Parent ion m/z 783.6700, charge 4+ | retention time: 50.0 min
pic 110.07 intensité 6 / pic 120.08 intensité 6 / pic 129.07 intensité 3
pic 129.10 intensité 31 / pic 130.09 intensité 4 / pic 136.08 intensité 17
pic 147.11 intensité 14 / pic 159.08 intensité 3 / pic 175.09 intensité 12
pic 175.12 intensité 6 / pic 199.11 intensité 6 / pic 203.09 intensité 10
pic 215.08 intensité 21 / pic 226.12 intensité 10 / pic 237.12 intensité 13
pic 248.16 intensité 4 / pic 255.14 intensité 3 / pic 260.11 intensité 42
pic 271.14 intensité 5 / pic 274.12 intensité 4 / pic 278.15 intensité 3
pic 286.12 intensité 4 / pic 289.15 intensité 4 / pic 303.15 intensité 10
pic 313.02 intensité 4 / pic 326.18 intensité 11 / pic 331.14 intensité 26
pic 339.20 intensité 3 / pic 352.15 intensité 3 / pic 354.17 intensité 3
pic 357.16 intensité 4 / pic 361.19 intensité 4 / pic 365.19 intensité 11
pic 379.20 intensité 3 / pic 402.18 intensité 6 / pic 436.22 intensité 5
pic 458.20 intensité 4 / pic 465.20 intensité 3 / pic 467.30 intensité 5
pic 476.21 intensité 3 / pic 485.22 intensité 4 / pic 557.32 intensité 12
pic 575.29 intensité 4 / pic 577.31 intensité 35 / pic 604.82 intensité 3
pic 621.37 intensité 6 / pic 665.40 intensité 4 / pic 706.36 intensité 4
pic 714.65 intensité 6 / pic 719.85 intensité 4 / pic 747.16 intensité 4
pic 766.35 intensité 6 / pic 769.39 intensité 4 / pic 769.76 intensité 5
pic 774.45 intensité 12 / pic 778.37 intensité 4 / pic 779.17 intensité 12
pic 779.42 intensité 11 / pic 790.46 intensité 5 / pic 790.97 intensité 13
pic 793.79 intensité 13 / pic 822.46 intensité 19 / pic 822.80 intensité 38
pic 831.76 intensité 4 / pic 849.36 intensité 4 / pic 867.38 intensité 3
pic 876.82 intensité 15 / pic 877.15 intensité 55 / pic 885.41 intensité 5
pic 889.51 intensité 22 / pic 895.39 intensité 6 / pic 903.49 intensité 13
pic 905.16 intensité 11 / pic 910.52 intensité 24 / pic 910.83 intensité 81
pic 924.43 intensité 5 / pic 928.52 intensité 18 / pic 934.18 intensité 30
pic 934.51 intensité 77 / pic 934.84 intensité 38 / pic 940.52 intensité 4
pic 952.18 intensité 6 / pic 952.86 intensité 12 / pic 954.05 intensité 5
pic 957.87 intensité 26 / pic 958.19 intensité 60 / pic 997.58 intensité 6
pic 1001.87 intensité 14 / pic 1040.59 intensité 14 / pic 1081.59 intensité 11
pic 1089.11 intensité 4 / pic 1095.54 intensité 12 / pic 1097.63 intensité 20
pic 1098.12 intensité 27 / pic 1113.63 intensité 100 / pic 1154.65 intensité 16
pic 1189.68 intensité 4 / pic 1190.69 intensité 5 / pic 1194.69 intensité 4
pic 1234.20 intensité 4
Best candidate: GAMAATYSALNSSKPTPQLKPIESSILAQR via the M+1 peak [strong]; else GAMAATYSALN(deam)SSKPTPQLKPIESSILAQR [very weak]
A deamidated peptide is hard to tell from a heavier isotope of the unmodified one.
Modified residues: none | Elemental formula: C136H228N38O44S | Cleavages seen: 16 of 29 | Observed mass: 3130.651 Da (M+1 peak)
Marked peaks, taking the likeliest candidate: 129.07 is b2; 136.08 is imm(Y); 175.12 is y1; 260.11 is b3; 274.12 is internal AMA; 303.15 is a4; 331.14 is b4; 339.20 is internal PQL; 352.15 is internal TYS; 402.18 is b5; 467.30 is internal PQLK; 485.22 is b6-18; 557.32 is y10^2; 621.37 is y11^2; 665.40 is internal PTPQLK; 769.76 is y21^3; 774.45 is y7; 779.17 is precursor-17^4; 790.46 is y14^2; 790.97 is y14^2 isotope; 822.46 is y23^3; 822.80 is y23^3 isotope; 876.82 is y24^3; 877.15 is y24^3 isotope; 889.51 is y16^2; 903.49 is y8; 934.18 is y26^3; 934.51 is y26^3 isotope; 957.87 is y27^3; 1040.59 is y19^2; 1089.11 is y20-17^2; 1113.63 is y10; 1189.68 is y22^2

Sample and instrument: The sample analysed here came from Homo sapiens. Digested with trypsin. The data were collected using HCD fragmentation.